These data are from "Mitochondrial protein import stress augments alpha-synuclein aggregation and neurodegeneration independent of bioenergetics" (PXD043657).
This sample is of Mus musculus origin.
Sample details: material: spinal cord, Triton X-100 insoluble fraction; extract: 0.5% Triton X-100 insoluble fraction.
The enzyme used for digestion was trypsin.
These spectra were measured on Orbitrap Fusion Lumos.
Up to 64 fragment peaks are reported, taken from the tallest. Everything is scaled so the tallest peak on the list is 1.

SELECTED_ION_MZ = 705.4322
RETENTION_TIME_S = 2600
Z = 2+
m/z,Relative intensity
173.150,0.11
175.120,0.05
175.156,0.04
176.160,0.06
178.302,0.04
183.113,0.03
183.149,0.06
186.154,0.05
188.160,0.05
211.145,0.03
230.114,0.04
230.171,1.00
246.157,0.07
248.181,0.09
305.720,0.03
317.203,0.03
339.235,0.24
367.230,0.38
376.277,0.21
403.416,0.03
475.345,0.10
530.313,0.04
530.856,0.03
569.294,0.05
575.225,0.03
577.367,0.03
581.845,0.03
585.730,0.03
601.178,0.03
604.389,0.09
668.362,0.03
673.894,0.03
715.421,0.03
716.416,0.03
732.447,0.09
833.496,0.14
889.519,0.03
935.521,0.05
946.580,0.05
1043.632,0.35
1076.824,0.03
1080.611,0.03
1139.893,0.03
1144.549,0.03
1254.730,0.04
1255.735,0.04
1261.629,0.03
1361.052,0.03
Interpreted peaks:
  376.277 y1 +K(tmt)
  475.345 y2 +V
  604.389 y3 +E
  732.447 y4 +Q
  833.496 y5 +T
  946.580 y6 +L
  1043.632 y7 +P
  367.230 b1 +(tmt)-H
  577.367 b3 +PL
  935.521 b6 +TQE
  715.421 y4-NH3
  339.235 a1
  183.149 int. PL-CO
  211.145 int. PL
  230.114 int. TQ
  569.294 int. PLTQE
  668.362 int. PLTQEV
  230.171 whole tag
Best candidate: (tmt)-HPLTQEVK(tmt)
Posterior probability: 0.99
Alternative assignments: none
Modified residues: a TMT 6/10/11-plex tag on the N-terminus and a TMT 6/10/11-plex tag on K8
Share of listed intensity explained: 71%
Bond coverage: 7 of 7
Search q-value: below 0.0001
Source protein: Small ribosomal subunit protein bS6m (Mrps6, P58064)
Position in protein: 96-103
Taxon: Mus musculus
Precursor neutral mass: 1408.850 Da
Order taken from the database: none